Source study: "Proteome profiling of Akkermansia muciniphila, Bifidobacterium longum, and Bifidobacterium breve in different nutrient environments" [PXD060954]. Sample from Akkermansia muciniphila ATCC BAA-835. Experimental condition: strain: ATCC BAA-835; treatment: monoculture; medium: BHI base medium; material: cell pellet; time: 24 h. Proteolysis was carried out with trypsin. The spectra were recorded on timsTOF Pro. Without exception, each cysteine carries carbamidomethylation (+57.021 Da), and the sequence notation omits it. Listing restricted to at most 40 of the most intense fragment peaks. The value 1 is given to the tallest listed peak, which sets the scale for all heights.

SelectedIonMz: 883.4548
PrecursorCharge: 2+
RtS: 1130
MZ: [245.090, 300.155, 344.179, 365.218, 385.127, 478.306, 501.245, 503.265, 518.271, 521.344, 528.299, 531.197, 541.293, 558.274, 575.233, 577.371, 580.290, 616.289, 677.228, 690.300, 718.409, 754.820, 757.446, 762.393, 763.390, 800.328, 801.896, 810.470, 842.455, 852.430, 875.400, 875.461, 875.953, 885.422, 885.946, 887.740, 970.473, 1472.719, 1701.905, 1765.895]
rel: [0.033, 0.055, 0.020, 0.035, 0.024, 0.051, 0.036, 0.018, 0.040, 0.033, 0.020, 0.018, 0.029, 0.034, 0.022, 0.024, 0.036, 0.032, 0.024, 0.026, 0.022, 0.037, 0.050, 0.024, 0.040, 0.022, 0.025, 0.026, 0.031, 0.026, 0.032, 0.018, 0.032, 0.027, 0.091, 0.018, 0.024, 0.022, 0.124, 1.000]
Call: EITATDDAKPM[Oxidation]VLAFK (good, 85%); else something unlisted (speculative, 15%)
Mods: oxidation on M11
Molecular formula: C78H128N18O26S
Theoretical neutral mass: 1764.8968 Da
Precursor error: -1.0 ppm
Bonds covered: 6 of 15
Protein: Elongation factor G (fusA, B2UMU2)
Residues: 323-338
Marked peaks:
mz,ion
365.22,y3
478.31,y4
577.37,y5
762.39,y14++
344.18,b3
1472.72,b14
801.90,b15-NH3++
1765.90,p